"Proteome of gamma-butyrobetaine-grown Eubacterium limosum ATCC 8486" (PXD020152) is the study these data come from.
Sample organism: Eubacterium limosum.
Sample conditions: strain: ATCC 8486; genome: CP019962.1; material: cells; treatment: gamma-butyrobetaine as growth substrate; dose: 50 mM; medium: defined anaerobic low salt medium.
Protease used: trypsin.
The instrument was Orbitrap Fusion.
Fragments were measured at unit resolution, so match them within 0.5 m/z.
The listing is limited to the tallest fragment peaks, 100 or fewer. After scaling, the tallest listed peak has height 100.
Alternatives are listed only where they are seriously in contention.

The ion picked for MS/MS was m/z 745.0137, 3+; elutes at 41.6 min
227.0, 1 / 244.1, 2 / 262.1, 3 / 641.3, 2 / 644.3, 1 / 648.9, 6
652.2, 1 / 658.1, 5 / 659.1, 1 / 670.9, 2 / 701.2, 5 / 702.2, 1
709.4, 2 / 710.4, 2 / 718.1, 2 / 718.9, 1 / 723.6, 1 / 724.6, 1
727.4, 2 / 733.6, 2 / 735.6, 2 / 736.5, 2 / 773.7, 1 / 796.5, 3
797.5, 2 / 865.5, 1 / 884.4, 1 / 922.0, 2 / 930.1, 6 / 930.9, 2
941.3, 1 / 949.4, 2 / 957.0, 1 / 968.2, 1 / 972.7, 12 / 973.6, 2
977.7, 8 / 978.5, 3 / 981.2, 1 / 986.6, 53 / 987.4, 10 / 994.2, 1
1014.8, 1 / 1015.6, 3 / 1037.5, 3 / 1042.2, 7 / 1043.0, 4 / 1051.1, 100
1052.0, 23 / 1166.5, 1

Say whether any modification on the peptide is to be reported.
Yes, record carbamidomethylation on C4.

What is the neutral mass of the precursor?
Mass (neutral) 2232.019 Da, computed as (m/z − 1.00728) × 3.

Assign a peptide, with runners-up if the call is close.
GFDC(cam)ATGAIEMVNLIHEIEN (0.99)

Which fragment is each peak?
[(262.1, "y2 +EN"), (727.4, "y12++"), (709.4, "b7"), (930.1, "b17++"), (986.6, "b18++ +I"), (1051.1, "b19++ +E"), (244.1, "y2-H2O"), (977.7, "b18-H2O++"), (1042.2, "b19-H2O++")]

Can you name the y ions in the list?
y2 and y12.